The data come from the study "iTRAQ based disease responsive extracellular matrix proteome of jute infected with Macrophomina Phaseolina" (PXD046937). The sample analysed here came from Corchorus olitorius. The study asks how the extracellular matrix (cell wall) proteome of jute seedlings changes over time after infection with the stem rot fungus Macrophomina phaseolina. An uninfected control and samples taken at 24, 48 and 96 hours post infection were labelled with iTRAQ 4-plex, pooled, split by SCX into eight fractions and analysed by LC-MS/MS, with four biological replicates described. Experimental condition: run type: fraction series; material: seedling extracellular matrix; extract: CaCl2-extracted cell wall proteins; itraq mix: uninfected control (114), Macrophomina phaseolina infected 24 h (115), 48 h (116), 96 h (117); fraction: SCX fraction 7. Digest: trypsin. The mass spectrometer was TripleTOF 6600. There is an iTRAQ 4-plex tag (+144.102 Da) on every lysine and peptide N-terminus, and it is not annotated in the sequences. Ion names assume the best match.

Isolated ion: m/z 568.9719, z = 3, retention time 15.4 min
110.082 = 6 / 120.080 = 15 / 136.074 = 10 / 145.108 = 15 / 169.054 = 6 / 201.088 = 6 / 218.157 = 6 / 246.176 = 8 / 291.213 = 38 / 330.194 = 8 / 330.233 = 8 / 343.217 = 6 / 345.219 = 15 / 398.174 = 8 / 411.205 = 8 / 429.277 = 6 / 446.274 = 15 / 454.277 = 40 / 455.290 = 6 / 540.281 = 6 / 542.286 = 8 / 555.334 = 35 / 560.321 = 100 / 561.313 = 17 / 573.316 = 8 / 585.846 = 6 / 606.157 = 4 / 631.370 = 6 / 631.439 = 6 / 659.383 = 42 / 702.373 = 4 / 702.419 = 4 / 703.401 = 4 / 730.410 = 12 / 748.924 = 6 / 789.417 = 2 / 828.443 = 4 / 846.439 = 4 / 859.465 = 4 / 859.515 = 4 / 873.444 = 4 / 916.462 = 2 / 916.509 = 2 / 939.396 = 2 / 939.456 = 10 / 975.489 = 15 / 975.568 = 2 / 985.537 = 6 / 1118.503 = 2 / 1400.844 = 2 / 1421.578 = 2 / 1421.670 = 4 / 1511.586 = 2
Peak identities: 291.213 (y1 +K) | 454.277 (y2 +Y) | 555.334 (y3 +T) | 702.373 (y4 +F) | 789.417 (y5 +S) | 846.439 (y6 +G) | 975.489 (y7 +E) | 573.316 (y9++ +VA) | 345.219 (b2 +TV) | 446.274 (b3 +T) | 560.321 (b4 +N) | 659.383 (b5 +V) | 730.410 (b6 +A) | 859.465 (b7 +E) | 916.462 (b8 +G) | 828.443 (y6-H2O) | 542.286 (b4-H2O) | 985.537 (b9-H2O) | 218.157 (a1) | 702.419 (a6) | 201.088 (internal AE) | 120.080 (immonium F) | 136.074 (immonium Y) | 145.108 (tag ion)
Shortlist: {"TVTNVAEGSFTYK": "99%"}
Modified residues: only the fixed ones; Monoisotopic mass: 1703.8974 Da; Precursor error: -2.1 ppm; Share of listed intensity explained: 71%; Backbone bonds with an ion: 11 of 12; Order not fixed by the main ion series: T1-V2